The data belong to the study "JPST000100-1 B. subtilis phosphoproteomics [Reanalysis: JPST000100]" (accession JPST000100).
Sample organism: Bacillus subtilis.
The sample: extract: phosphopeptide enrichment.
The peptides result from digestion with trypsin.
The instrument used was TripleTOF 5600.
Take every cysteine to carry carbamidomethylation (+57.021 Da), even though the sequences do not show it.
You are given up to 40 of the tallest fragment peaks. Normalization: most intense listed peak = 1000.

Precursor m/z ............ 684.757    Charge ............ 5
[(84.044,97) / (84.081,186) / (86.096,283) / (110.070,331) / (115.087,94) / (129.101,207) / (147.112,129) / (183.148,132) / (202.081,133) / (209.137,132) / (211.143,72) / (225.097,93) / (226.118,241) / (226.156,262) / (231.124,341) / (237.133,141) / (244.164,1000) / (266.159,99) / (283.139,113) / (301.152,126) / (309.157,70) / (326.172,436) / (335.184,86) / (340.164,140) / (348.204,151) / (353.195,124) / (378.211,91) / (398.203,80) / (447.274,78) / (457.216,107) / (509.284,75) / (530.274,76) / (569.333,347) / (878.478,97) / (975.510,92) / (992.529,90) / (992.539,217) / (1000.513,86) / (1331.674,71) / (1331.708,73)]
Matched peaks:
y2 244.164
y5 569.333
imm. H 110.070
imm. L/I 86.096
y2-H2O 226.156
internal PQ 226.118
y1-H2O 129.101
imm. K-NH3 84.081
internal PIH 348.204
internal HV 237.133
internal SN 202.081
internal PI-CO 183.148
internal HV-CO 209.137
y1 147.112
b3 353.195
internal ANP 283.139
b2 266.159
imm. E-H2O 84.044
b8 878.478
internal HS 225.097
b9-NH3 975.510
b9 992.529
b3-H2O 335.184
y9 1000.513
internal PTQA 398.203
y12-H2O 1331.708
internal PI 211.143
b13 1331.674
Assignment: KHSKPTQANPQGGISNQEAPIHVSNVMPLDPK
Confidence: 90%
Close rivals: none close
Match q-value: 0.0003 | Taxon: Bacillus subtilis